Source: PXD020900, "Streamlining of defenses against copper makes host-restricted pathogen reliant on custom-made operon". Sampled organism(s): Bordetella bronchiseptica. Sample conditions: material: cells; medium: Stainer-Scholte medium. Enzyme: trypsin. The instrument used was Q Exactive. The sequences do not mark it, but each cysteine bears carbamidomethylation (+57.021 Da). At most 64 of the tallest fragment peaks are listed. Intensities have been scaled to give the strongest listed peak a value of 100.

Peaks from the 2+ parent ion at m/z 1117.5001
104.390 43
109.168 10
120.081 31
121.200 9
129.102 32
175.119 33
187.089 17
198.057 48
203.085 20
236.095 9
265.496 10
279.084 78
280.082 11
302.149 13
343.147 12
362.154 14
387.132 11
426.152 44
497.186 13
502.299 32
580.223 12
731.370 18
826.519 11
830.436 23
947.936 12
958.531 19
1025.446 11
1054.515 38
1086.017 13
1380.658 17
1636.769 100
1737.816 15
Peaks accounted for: 175.12 (y1 +R) | 502.30 (y4 +VVE) | 731.37 (y6 +ND) | 830.44 (y7 +V) | 958.53 (y8 +K) | 1636.77 (y13) | 1737.82 (y14 +T) | 279.08 (b2 +M[Oxidation]M) | 426.15 (b3 +F) | 497.19 (b4 +A) | 362.15 (b3-CH4SO) | 580.22 (b5-H2O) | 387.13 (internal PCE) | 120.08 (imm. F)
ID: M[Oxidation]MFATPCEEYKVNDVVER (50%); MM[Oxidation]FATPCEEYKVNDVVER (50%)
These differ only in where the modification sits.
Measured neutral mass: 2232.986 Da